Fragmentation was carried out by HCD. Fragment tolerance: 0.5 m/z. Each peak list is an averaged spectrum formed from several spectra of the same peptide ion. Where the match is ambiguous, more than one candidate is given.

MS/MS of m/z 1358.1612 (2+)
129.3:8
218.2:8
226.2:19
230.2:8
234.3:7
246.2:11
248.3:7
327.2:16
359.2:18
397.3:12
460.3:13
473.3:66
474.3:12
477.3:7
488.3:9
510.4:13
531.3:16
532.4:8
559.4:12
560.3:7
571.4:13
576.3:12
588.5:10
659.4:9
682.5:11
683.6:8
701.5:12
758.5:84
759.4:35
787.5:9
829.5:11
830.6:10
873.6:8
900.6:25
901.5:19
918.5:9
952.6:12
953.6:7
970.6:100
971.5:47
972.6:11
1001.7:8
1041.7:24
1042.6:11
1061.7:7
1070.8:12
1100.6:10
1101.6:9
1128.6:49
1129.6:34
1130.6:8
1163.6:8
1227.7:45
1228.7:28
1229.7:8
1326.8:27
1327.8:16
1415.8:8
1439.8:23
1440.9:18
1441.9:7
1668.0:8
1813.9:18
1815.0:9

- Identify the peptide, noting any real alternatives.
  NMITGAAQM(+15.99)DGGILVVSAPDGPMPQTK, 99%

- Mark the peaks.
  248.3,y2
473.3,y4
701.5,y6
758.5,y7
873.6,y8
970.6,y9
1041.7,y10
1128.6,y11
1227.7,y12
1326.8,y13
1439.8,y14
246.2,b2
359.2,b3
460.3,b4
588.5,b6
659.4,b7
787.5,b8
1163.6,b12
129.3,y1-H2O
230.2,y2-H2O
952.6,y9-H2O
571.4,b6-NH3
218.2,a2
474.3,y4 isotope
759.4,y7 isotope
971.5,y9 isotope
1042.6,y10 isotope
1129.6,y11 isotope
1228.7,y12 isotope
1327.8,y13 isotope
1440.9,y14 isotope

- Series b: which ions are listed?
  b2, b3, b4, b6, b7, b8 and b12.

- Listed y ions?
  y2, y4, y6, y7, y8, y9, y10, y11, y12, y13 and y14.

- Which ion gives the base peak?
  The peak at m/z 970.6 is the ion y9, which here means the last 9 residues (PDGPMPQTK), charge 1+.